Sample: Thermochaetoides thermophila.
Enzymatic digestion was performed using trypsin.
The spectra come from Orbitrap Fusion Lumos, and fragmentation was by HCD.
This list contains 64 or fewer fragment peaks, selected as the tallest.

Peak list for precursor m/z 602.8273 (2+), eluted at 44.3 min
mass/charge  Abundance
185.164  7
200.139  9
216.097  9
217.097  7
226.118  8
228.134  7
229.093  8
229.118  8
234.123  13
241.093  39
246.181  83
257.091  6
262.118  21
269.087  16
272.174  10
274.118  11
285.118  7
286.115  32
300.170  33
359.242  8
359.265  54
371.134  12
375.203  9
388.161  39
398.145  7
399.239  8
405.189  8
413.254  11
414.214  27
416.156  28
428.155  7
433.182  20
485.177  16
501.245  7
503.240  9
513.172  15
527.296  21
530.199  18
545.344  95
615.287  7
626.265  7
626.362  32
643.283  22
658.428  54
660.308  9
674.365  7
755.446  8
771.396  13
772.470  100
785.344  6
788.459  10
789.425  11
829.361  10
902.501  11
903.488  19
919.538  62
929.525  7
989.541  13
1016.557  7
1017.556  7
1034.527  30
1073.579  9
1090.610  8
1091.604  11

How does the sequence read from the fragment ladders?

The precursor appears at m/z 602.8273 with charge 2+; its neutral mass is 1203.640 Da.

From the C-terminus, the y series, with water plus one proton (19.018) as its origin:
y2 246.181: +227.163 = a gap consistent with K + V
y3 359.265: +113.084 = L/I
y4 545.344: +186.079 = W
y5 658.428: +113.084 = L/I
y6 772.470: +114.042 = N
y7 919.538: +147.068 = F
y9 1090.610: +171.072 = a gap consistent with G + N
What remains between the final y ion and the whole peptide (MH+)? 114.04 = maybe N, or G + G

The b series goes from the N-terminus, and its starting value is a proton (1.007):
b? 286.115: +285.108 = a gap (residues unknown)
b? 433.182: +147.067 = F
b? 660.308: +227.126 = a gap consistent with A + R, or L/I + N, or Q + V

Reading, N- to C-terminus: [114.04][171.072]FNLWL[227.163] (unresolved stretches are given as masses). L is written for L/I.

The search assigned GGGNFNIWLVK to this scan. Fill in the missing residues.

114.04 = GG (calculated 114.043)
171.072 = GN (calculated 171.064)
227.163 = VK (calculated 227.163)
The peptide's calculated mass is 1203.640 Da.

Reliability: high
Fragment ions: 772.47 [y6] | 545.34 [y4] | 246.18 [y2] | 919.54 [y7] | 359.27 [y3] | 658.43 [y5] | 300.17 [int. IW] | 286.12 [b4] | 416.16 [b5-NH3] | 414.21 [int. NIW] | 643.28 [b7-NH3] | 527.30 [int. NIWL] | 262.12 [int. NF] | 433.18 [b5] | 530.20 [b6-NH3] | 269.09 [b4-NH3] | 234.12 [int. NF-CO] | 413.25 [int. IWL] | 272.17 [int. IW-CO] | 829.36 [b8-NH3] | 660.31 [b7] | 200.14 [int. NI-CO] | 375.20 [int. FNI] | 1073.58 [y9-NH3] | 405.19 [a5] | 229.09 [int. GGN] | 755.45 [y6-NH3] | 399.24 [int. WLV] | 1090.61 [y9] | 1017.56 [y8-NH3 isotope] | 228.13 [int. NI] | 1016.56 [y8-NH3]